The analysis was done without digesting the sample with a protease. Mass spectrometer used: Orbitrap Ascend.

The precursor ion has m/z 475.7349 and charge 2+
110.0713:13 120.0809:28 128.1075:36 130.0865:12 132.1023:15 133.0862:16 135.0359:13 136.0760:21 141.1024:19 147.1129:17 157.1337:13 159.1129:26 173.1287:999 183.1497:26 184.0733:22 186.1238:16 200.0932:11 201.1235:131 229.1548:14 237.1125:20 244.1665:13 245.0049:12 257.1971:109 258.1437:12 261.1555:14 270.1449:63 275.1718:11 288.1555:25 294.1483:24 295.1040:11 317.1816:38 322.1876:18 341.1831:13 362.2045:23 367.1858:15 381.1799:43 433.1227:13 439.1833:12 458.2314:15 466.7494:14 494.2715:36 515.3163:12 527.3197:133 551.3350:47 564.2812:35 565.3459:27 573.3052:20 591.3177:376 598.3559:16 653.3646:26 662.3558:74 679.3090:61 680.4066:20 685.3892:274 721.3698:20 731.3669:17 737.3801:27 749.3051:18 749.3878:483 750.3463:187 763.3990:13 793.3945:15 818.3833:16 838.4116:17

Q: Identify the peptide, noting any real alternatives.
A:
1. SLADAMSQK [0.99]

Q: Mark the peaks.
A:
m/z 173.1287: a2
m/z 750.3463: y7
m/z 201.1235: b2
m/z 679.3090: y6
m/z 564.2812: y5
m/z 362.2045: y3
m/z 147.1129: y1
m/z 244.1665: a3
m/z 130.0865: y1-NH3
m/z 258.1437: y2-NH3
m/z 275.1718: y2

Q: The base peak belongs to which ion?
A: At m/z 173.1287: a2, corresponding to the first 2 residues (SL), charge 1+, minus CO.